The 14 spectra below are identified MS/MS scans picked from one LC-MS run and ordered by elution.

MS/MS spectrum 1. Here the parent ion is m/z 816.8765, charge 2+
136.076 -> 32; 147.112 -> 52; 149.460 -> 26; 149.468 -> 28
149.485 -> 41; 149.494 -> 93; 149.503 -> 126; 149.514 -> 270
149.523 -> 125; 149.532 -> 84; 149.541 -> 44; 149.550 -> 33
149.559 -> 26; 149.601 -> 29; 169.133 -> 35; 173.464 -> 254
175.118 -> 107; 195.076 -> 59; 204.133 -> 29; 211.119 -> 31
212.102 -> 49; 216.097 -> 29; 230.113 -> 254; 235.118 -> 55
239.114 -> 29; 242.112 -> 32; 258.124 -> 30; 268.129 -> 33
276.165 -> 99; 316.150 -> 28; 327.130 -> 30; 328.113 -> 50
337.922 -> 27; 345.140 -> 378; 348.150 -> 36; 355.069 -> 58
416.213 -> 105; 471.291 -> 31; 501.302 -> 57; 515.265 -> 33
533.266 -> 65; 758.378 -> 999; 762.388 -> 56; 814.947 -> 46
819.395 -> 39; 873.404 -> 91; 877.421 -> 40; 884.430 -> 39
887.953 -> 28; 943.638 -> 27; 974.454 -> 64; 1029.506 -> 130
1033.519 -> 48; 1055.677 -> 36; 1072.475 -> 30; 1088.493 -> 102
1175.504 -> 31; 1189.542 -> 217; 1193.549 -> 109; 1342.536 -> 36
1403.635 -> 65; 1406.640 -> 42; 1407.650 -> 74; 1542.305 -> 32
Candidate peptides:
- TQDVTNTDPGAQETR [0.99]
Peak labels: y7+ = 758.378; b3+ = 345.140; b2+ = 230.113; y11+ = 1189.542; y1+ = 175.118; int VTNT = 416.213; y10+ = 1088.493; y2+ = 276.165; y8+ = 873.404; y4+ = 533.266; y13+ = 1403.635; y9+ = 974.454; b3-NH3+ = 328.113; b2-H2O+ = 212.102; b3-H2O+ = 327.130; int TN = 216.097; int DVT = 316.150

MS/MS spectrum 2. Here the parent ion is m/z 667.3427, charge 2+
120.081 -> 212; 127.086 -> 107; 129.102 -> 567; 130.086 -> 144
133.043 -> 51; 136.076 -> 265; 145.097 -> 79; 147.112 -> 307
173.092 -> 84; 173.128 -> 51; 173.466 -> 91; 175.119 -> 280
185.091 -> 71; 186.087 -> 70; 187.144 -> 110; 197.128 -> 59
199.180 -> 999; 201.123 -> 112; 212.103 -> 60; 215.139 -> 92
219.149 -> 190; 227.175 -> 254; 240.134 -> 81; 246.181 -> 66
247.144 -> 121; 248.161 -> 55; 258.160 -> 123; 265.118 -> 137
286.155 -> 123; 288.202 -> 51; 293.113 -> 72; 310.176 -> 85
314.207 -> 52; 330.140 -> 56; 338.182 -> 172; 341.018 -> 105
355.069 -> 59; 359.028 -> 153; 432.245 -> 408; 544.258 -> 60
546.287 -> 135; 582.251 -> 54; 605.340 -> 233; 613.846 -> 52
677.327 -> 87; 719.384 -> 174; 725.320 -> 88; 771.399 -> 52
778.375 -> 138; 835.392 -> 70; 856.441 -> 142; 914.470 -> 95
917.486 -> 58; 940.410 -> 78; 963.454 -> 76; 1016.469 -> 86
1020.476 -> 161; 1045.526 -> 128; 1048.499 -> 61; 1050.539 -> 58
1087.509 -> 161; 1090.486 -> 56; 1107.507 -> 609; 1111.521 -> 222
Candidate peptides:
- IISGGQTMNPSTK [0.99]
Peak labels: a2+ = 199.180; y11+ = 1107.507; y1-H2O+ = 129.102; y4+ = 432.245; y1+ = 147.112; b2+ = 227.175; y10+ = 1020.476; y1-NH3+ = 130.086; y7+ = 778.375; y5+ = 546.287; y6+ = 677.327; y9+ = 963.454; y11-NH3+ = 1090.486; int SGGQ = 330.140; y2+ = 248.161; b3+ = 314.207

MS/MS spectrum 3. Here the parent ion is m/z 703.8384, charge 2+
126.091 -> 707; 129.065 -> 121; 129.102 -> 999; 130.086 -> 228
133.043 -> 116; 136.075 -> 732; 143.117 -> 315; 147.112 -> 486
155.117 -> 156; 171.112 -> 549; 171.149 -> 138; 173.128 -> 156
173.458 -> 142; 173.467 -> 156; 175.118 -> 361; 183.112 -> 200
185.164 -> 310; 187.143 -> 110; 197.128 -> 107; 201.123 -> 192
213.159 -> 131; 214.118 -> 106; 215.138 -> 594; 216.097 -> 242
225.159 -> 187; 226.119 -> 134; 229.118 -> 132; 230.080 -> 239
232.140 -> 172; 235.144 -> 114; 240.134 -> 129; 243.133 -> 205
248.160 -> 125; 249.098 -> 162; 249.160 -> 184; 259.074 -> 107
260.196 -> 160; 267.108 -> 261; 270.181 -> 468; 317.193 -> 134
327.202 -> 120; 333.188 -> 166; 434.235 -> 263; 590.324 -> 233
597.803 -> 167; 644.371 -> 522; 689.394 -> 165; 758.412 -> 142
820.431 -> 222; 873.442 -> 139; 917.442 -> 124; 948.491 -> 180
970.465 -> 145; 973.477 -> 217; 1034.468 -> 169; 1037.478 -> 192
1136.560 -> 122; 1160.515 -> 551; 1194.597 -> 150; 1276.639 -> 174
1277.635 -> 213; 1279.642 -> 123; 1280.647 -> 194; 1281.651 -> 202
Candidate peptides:
- TNNEQMVTSNLR [0.90]
Peak labels: y1+ = 175.118; b2+ = 216.097; y5+ = 590.324; y7+ = 820.431; y8+ = 948.491; y6+ = 689.394

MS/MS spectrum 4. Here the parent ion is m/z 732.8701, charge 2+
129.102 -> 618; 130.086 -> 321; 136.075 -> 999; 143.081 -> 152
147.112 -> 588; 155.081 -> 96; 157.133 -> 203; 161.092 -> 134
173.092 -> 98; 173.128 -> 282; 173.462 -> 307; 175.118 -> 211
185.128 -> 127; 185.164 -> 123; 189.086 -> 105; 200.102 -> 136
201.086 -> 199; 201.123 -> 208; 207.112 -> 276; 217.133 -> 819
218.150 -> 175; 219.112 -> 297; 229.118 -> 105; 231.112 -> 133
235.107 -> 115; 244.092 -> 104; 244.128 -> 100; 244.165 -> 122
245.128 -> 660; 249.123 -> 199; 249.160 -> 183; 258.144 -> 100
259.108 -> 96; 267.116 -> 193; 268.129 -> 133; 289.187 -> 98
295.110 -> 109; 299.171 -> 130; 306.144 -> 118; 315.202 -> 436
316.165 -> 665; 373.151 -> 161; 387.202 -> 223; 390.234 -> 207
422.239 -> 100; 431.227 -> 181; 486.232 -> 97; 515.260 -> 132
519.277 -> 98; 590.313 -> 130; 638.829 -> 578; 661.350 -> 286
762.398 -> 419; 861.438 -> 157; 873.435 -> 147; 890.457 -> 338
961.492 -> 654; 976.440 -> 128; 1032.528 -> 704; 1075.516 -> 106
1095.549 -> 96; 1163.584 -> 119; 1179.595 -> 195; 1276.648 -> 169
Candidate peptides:
- STPFAAQTAAETAAK [0.99]
Peak labels: y11+ = 1032.528; int PFA = 316.165; y10+ = 961.492; y1-H2O+ = 129.102; y1+ = 147.112; y13++ = 638.829; y8+ = 762.398; y9+ = 890.457; y1-NH3+ = 130.086; y7+ = 661.350; int PFAA = 387.202; y2-NH3+ = 201.123; y4+ = 390.234; y12+ = 1179.595; y2+ = 218.150; y13+ = 1276.648; y9-NH3+ = 873.435; a2+ = 161.092; b3-H2O+ = 268.129; int PFAAQ = 515.260; y6+ = 590.313; b2+ = 189.086; int TAA = 244.128; a3+ = 258.144; y3+ = 289.187; y5+ = 519.277; b5-H2O+ = 486.232

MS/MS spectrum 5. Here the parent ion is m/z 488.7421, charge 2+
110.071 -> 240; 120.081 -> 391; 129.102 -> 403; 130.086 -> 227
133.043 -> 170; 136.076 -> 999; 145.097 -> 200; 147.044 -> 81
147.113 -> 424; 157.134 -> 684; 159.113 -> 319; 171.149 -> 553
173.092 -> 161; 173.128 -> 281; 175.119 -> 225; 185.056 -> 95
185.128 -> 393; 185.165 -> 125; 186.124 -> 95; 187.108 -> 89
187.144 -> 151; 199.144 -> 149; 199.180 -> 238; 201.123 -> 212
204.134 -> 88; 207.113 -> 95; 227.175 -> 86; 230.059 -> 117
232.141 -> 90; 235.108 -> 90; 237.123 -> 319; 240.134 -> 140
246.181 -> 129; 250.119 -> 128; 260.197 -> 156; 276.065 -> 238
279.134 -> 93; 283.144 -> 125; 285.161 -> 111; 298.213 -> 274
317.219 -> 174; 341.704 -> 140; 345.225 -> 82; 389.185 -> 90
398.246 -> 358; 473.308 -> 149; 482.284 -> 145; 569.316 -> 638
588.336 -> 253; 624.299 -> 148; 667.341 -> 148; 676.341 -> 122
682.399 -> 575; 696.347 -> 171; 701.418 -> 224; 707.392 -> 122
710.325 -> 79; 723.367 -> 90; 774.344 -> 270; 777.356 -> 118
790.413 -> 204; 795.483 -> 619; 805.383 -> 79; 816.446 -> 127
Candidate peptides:
- C(+57.02)DIDGVGIK [0.90]
Peak labels: y1+ = 147.113; y1-H2O+ = 129.102; y6+ = 588.336; b2+ = 276.065; y1-NH3+ = 130.086; y7+ = 701.418; y3+ = 317.219; a1+ = 133.043; y2+ = 260.197; y5+ = 473.308; y8+ = 816.446

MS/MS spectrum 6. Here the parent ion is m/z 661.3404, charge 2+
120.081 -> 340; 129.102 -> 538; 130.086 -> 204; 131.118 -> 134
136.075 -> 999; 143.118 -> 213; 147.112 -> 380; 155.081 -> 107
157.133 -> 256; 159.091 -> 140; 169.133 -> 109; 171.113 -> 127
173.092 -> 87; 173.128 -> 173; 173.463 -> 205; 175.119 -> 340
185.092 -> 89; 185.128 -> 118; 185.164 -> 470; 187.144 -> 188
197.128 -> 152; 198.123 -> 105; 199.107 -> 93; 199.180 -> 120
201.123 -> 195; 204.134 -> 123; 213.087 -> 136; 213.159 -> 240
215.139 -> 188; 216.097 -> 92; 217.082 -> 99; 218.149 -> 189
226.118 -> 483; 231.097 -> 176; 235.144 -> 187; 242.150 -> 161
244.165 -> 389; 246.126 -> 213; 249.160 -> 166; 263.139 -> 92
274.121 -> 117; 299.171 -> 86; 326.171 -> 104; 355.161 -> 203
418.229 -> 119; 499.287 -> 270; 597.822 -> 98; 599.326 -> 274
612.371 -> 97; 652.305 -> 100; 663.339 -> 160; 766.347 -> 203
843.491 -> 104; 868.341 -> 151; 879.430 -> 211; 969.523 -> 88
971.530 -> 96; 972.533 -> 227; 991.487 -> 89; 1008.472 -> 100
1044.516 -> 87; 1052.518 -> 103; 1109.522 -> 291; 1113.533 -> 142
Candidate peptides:
- VLTEINSDQFR [0.99]
Peak labels: a2+ = 185.164; F immonium = 120.081; y1+ = 175.119; y9+ = 1109.522; b2+ = 213.159; y7+ = 879.430; y6+ = 766.347; y5+ = 652.305; y8+ = 1008.472

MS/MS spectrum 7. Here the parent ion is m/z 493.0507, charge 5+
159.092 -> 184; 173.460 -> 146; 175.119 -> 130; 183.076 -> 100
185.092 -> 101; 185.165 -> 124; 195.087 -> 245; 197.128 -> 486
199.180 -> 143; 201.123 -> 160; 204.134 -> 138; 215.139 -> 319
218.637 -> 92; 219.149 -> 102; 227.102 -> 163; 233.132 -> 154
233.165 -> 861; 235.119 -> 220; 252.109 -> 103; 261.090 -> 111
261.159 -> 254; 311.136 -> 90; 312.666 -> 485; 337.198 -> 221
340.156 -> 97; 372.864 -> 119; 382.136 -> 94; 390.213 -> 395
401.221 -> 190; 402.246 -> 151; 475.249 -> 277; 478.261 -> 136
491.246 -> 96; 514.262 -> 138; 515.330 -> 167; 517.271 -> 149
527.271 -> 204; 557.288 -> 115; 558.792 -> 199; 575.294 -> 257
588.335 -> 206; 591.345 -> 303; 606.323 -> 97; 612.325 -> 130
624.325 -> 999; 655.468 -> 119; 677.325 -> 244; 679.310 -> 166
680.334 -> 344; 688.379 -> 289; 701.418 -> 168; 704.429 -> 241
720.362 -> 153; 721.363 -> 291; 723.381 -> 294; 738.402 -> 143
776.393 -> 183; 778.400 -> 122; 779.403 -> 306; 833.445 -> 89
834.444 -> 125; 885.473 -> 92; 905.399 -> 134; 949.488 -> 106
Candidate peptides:
- ELVGHGIQPSIHEDPEVPHWGK [0.90]
Peak labels: y5+ = 624.325; y5++ = 312.666; y3+ = 390.213; a2+ = 215.139; b7-H2O+ = 688.379; y8++ = 475.249; b6-H2O+ = 575.294; y4+ = 527.271; W immonium = 159.092; y2+ = 204.134; b8+ = 834.444; y8+ = 949.488; int GHG = 252.109; int HED = 382.136

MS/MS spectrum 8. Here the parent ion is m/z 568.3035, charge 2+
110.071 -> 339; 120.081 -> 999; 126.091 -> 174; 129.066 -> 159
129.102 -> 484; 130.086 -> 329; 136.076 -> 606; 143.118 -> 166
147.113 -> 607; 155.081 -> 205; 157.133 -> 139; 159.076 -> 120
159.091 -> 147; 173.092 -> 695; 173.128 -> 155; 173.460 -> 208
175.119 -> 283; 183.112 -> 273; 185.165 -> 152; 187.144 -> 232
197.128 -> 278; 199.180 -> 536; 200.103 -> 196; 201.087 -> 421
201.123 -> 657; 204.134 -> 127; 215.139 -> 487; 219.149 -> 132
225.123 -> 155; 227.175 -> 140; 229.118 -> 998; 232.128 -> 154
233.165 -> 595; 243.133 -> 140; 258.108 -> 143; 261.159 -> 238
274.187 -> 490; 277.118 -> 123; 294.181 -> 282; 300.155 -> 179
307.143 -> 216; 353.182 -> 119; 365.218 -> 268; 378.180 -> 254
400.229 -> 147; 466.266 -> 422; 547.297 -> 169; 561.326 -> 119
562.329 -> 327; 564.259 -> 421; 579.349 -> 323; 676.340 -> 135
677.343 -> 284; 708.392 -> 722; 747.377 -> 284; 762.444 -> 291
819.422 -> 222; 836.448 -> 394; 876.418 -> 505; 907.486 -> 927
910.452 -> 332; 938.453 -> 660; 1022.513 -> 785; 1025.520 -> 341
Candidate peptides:
- IDAQEITAFK [0.99]
Peak labels: F immonium = 120.081; b2+ = 229.118; y8+ = 907.486; y9+ = 1022.513; y6+ = 708.392; a2+ = 201.123; y1+ = 147.113; y1-H2O+ = 129.102; y4+ = 466.266; y7+ = 836.448; y1-NH3+ = 130.086; y5+ = 579.349; y2+ = 294.181; y3+ = 365.218; y7-NH3+ = 819.422; b3+ = 300.155

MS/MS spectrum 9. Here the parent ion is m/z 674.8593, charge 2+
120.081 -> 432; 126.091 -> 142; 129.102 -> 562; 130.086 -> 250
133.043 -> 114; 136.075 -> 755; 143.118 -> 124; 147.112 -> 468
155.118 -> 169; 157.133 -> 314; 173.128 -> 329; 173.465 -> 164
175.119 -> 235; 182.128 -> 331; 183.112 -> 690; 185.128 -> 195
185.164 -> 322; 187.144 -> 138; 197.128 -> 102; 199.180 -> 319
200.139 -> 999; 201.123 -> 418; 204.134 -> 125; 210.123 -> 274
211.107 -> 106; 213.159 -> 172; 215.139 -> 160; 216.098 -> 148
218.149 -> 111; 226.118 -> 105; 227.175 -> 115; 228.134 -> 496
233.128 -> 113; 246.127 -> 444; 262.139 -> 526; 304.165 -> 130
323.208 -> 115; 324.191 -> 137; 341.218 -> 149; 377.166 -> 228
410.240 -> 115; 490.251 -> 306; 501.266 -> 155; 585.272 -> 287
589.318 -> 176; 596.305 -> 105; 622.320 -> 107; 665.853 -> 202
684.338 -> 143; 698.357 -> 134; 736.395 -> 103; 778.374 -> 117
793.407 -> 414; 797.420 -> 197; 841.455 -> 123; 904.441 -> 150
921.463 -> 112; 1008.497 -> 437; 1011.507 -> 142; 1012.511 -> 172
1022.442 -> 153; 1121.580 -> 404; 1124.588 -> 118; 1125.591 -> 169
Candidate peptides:
- QVLSQGFVLDDK [0.99]
Peak labels: a2+ = 200.139; int LS-H2O = 183.112; y1-H2O+ = 129.102; y2+ = 262.139; b2+ = 228.134; y1+ = 147.112; y9+ = 1008.497; F immonium = 120.081; int LS = 201.123; y7+ = 793.407; y10+ = 1121.580; int LS-CO = 173.128; int VL-CO = 185.164; y4+ = 490.251; b2-H2O+ = 210.123; y1-NH3+ = 130.086; y3+ = 377.166; precursor-H2O++ = 665.853; y5+ = 589.318; int VL = 213.159; y8-NH3+ = 904.441; b3+ = 341.218; int SQ = 216.098; b3-NH3+ = 324.191; int GFV = 304.165; b8-H2O+ = 841.455; b4-H2O+ = 410.240; b3-H2O+ = 323.208; y8+ = 921.463; b2-NH3+ = 211.107; b6-NH3+ = 596.305

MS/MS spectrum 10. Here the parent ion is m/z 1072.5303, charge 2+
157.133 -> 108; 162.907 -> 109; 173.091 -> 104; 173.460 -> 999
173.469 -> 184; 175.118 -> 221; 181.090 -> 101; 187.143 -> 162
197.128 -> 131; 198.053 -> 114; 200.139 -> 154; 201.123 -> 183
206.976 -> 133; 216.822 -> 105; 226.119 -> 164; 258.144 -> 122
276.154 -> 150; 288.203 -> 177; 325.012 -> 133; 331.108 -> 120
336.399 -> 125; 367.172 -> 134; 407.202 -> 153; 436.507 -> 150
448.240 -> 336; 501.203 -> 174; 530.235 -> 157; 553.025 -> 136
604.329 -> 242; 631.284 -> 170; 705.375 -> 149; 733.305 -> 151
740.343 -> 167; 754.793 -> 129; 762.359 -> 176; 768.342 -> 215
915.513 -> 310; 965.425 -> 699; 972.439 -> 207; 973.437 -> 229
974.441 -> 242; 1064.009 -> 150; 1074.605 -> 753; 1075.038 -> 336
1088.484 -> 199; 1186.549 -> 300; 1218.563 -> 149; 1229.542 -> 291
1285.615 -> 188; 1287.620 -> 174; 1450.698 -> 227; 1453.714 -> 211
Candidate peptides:
- GATHYTHWFQPLTGVTAEK [0.99]
Peak labels: y4+ = 448.240; y9+ = 915.513; b10+ = 1229.542; y6+ = 604.329; b7+ = 768.342; b13-NH3++ = 762.359; b6+ = 631.284; a7+ = 740.343; b5+ = 530.235; y2+ = 276.154; precursor-NH3++ = 1064.009; y7+ = 705.375; b4+ = 367.172; y2-H2O+ = 258.144

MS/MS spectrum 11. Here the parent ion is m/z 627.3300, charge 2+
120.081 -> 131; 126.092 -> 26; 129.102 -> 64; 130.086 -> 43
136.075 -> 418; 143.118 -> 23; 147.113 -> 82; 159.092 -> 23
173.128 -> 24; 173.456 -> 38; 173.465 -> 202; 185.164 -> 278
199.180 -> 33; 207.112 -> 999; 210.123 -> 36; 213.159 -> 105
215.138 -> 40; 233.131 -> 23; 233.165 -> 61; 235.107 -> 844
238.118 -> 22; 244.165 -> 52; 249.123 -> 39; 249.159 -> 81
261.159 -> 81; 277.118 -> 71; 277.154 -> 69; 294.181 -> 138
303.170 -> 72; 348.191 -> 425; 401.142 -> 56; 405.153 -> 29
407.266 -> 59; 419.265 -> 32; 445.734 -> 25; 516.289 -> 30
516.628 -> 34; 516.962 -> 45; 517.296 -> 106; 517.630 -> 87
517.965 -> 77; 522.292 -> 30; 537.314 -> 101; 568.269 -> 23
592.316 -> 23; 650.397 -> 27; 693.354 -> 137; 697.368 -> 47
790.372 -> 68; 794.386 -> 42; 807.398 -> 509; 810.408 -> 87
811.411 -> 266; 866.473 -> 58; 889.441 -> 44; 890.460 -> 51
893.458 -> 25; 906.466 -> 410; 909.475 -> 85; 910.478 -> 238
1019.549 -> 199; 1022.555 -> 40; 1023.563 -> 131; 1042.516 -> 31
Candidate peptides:
- AYLVNGNDIFK [0.99]
Peak labels: a2+ = 207.112; b2+ = 235.107; y7+ = 807.398; b3+ = 348.191; Y immonium = 136.075; y8+ = 906.466; int LV-CO = 185.164; y9+ = 1019.549; y2+ = 294.181; y6+ = 693.354; F immonium = 120.081; int LV = 213.159; y1+ = 147.113; int IF = 261.159; y2-NH3+ = 277.154; y7-NH3+ = 790.372; y1-H2O+ = 129.102; int IF-CO = 233.165; y3+ = 407.266; int NGND = 401.142; y8-NH3+ = 889.441; y1-NH3+ = 130.086; y4+ = 522.292

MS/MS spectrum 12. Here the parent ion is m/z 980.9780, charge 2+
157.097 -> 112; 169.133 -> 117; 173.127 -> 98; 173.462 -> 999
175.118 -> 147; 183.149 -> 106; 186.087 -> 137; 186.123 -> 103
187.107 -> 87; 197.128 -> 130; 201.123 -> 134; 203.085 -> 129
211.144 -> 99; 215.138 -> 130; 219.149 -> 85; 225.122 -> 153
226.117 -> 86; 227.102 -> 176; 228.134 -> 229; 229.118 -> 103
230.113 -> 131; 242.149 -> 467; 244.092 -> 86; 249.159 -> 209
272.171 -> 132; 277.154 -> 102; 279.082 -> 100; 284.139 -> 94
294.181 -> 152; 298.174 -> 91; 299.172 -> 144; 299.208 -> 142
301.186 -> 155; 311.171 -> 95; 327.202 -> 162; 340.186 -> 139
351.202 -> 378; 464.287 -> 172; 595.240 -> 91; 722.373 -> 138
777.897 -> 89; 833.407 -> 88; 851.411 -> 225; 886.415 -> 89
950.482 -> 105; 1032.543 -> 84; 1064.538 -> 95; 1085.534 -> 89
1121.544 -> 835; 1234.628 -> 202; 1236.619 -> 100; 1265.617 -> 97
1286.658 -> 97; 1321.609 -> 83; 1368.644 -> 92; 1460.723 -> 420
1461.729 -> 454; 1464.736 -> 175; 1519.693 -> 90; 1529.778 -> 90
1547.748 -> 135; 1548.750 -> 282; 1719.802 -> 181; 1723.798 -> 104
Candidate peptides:
- LQGDSPEIGNVEEEIGFK [0.99]
Peak labels: y10+ = 1121.544; b2+ = 242.149; y13+ 13C = 1461.729; y13+ = 1460.723; y3+ = 351.202; y7+ = 851.411; y11+ = 1234.628; y16+ = 1719.802; y4+ = 464.287; b2-NH3+ = 225.122; y2+ = 294.181; b3+ = 299.172; int PEI = 340.186; y6+ = 722.373; y14+ = 1547.748; y8+ = 950.482; y2-NH3+ = 277.154; y7-H2O+ = 833.407

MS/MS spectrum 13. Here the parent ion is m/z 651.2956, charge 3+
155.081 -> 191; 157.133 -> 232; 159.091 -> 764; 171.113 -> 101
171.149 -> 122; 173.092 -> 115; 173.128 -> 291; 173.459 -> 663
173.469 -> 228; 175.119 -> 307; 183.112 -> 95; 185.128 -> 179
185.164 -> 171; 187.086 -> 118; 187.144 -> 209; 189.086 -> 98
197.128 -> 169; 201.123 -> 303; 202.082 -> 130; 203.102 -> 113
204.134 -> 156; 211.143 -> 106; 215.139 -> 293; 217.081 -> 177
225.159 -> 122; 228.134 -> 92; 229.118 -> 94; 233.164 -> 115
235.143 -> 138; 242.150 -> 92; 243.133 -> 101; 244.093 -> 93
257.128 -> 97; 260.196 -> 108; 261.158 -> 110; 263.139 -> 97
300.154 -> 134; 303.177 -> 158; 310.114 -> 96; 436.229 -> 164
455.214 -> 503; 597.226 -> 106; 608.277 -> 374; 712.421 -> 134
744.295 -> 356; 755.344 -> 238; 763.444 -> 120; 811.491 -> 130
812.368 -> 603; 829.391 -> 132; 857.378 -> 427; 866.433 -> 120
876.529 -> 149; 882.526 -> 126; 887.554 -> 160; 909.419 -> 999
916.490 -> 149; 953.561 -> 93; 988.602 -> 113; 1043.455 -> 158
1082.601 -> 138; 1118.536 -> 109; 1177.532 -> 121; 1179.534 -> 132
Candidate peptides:
- TDADGHFIWPGFGDNFR [0.99]
Peak labels: y8+ = 909.419; W immonium = 159.091; y7+ = 812.368; y8++ = 455.214; b8+ = 857.378; y5+ = 608.277; b7+ = 744.295; y1+ = 175.119; y6+ = 755.344; int PG = 155.081; b2+ = 217.081; y3+ = 436.229; b9+ = 1043.455; int FI-CO = 233.164; int FI = 261.158; b6+ = 597.226; a2+ = 189.086; int DGH = 310.114; int ADG = 244.093

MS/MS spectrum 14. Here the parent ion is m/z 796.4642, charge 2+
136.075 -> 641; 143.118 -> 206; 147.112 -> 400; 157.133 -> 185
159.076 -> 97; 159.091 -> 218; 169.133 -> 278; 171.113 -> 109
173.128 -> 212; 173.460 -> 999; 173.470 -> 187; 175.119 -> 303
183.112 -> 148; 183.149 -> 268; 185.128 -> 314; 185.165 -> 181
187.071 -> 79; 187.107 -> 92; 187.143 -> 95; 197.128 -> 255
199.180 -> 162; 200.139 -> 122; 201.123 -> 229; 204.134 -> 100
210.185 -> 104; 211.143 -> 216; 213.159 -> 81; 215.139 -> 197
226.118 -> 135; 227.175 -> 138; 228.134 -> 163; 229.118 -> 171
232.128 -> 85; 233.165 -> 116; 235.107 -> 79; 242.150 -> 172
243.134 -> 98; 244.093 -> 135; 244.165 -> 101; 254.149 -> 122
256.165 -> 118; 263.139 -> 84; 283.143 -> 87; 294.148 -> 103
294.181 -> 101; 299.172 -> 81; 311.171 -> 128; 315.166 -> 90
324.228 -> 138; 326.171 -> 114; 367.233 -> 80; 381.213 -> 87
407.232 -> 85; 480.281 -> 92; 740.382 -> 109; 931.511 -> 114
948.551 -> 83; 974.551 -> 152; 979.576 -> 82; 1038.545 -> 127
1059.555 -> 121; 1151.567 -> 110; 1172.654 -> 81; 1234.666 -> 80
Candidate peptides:
- LAAFQIQNLLVAYK [0.90]
Peak labels: Y immonium = 136.075; y1+ = 147.112; b2+ = 185.128; a2+ = 157.133; b3+ = 256.165; y4+ = 480.281; y3+ = 381.213; y8+ = 948.551

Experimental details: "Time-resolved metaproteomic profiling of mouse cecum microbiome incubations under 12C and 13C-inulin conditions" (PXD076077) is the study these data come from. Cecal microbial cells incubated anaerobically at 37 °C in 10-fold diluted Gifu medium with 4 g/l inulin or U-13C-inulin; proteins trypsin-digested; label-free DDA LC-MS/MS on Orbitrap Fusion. Protease: trypsin. Data were collected with HCD fragmentation on Orbitrap Fusion.